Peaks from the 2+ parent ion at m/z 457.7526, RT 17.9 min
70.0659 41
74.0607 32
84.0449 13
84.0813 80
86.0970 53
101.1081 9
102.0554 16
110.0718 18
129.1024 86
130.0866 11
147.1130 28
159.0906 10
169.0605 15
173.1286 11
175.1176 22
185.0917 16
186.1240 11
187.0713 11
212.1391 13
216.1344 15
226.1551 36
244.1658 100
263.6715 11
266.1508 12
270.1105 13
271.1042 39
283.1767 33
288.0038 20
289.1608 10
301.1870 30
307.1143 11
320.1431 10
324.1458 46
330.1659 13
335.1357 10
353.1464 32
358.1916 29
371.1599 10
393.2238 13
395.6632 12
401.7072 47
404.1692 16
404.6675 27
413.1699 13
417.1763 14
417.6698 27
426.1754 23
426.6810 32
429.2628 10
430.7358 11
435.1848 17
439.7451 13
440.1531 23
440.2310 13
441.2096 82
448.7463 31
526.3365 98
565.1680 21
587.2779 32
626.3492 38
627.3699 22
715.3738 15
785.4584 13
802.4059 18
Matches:
1. EGTTPK[+57.0215]PK | more likely than not, 70%
2. something else | less likely, 30%
Explained peaks: imm P (70.0659); imm T (74.0607); imm E-H2O (84.0449); imm K-NH3 (84.0813); imm K (101.1081); a1 (102.0554); y1-H2O (129.1024); y1-NH3 (130.0866); y1 (147.1130); b2-H2O (169.0605); b2 (187.0713); y2-H2O (226.1551); y2 (244.1658); y4²⁺ (263.6715); b3-H2O (270.1105); b4-H2O (371.1599); parent-H2O²⁺ (448.7463); y4 (526.3365); y7 (785.4584)

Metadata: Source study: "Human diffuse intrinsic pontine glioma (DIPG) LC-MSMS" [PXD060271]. Sampled organism(s): Homo sapiens. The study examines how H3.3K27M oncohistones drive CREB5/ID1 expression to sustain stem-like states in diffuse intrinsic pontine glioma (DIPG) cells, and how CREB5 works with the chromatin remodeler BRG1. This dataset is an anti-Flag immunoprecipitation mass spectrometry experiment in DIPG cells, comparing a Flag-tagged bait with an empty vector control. Protease for the digest: trypsin. Note that the data were acquired on Q Exactive HF with HCD fragmentation.